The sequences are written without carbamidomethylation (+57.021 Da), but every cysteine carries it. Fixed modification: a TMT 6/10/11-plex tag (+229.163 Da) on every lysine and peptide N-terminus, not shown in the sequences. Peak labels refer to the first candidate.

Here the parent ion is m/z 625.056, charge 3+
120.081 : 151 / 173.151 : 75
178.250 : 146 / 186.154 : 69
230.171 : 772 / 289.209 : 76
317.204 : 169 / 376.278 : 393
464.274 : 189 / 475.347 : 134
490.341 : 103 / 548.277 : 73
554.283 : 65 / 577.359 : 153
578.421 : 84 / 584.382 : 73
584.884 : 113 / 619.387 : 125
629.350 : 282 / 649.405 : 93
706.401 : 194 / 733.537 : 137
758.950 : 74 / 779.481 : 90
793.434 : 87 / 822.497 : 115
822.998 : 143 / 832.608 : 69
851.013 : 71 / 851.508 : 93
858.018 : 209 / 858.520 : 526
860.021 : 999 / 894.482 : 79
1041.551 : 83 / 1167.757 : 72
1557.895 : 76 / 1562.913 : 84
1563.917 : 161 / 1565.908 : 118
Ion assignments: 120.081: imm. F; 230.171: whole tag; 289.209: a1; 317.204: b1; 376.278: y1; 464.274: b2; 490.341: y4++; 577.359: b3; 584.382: y6++; 706.401: b4; 733.537: y2; 793.434: b5; 832.608: y3; 894.482: b6; 1041.551: b7; 1167.757: y6
Shortlist:
1. SFLESTFVKK | near certain
PTMs: only the fixed ones; Chemical formula: C80[13C]12H148N15[15N]3O22; Share of listed intensity explained: 41%; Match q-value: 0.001; Source protein: CRISPR-associated protein TM1801 (Dhaf_2185, B8FSK8); Residues: 104-113; Species: Desulfitobacterium hafniense; Measured neutral mass: 1872.146 Da; Order not fixed by the main ion series: none

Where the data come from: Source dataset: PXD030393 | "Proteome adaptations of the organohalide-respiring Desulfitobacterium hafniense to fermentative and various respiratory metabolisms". Source organism: Desulfitobacterium hafniense DCB-2. Experimental condition: strain: DCB-2; material: cells; extract: OFF-Gel peptide fraction; fraction: 11. For digestion, trypsin was used. Acquired on Orbitrap Fusion Lumos with HCD.